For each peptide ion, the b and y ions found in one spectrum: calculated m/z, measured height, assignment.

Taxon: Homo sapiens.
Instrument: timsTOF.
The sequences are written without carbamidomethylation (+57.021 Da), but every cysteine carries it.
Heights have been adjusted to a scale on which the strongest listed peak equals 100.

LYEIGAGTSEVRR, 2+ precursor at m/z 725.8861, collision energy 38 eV
277.15 73 "b2"
406.20 39 "b3"
430.29 41 "y3"
576.30 62 "b5"
704.36 100 "b7"
804.43 55 "y7"
805.41 52 "b8"
875.47 42 "y8"
892.44 20 "b9"
932.49 23 "y9"
1045.57 51 "y10"
1337.68 29 "y12"

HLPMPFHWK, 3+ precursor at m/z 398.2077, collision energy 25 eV
251.15 67 "b2"
357.69 81 "y5 2+"
470.25 100 "y3"
479.24 54 "b4"
617.32 43 "y4"
714.37 33 "y5"
942.47 45 "y7"

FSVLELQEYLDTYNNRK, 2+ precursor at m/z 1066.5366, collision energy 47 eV
531.30 49 "y4"
576.30 44 "b5"
689.39 71 "b6"
694.36 57 "y5"
795.41 50 "y6"
817.45 24 "b7"
946.49 34 "b8"
1023.52 100 "y8"
1315.63 35 "y10"
1438.71 39 "b12"
1556.77 20 "y12"

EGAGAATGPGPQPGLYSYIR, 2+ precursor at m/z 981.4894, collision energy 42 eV
386.17 100 "b5"
558.25 70 "b7"
701.36 34 "y5"
968.52 39 "y8"
1193.63 48 "y10"

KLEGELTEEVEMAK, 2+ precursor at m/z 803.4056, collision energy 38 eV
349.19 75 "y3"
371.23 47 "b3"
557.29 93 "b5"
577.30 76 "y5"
670.38 100 "b6"
706.34 64 "y6"
771.42 87 "b7"
835.39 86 "y7"
1029.51 50 "b9"
1128.58 52 "b10"
1178.56 83 "y10"
1257.62 63 "b11"
1364.62 49 "y12"